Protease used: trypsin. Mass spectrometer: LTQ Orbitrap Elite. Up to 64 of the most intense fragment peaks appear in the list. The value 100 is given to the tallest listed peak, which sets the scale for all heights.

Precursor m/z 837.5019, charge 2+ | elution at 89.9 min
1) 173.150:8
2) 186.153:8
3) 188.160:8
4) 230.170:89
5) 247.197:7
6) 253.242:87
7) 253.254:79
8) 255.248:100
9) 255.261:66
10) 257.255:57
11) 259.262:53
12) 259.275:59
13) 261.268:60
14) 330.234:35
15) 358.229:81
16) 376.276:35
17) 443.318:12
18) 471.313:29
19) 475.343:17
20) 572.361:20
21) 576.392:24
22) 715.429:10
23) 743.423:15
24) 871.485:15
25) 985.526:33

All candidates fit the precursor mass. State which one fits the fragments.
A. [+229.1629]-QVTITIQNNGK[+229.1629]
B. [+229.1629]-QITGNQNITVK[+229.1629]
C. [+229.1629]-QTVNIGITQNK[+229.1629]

B fits best. b and y ions with a match: 2 for A, 9 for B and 2 for C.

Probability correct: 99%
Peak identities: 230.17 [whole tag], 330.23 [a1], 358.23 [b1], 376.28 [y1], 443.32 [a2], 471.31 [b2], 475.34 [y2], 572.36 [b3], 576.39 [y3], 715.43 [a5], 743.42 [b5], 871.49 [b6], 985.53 [b7]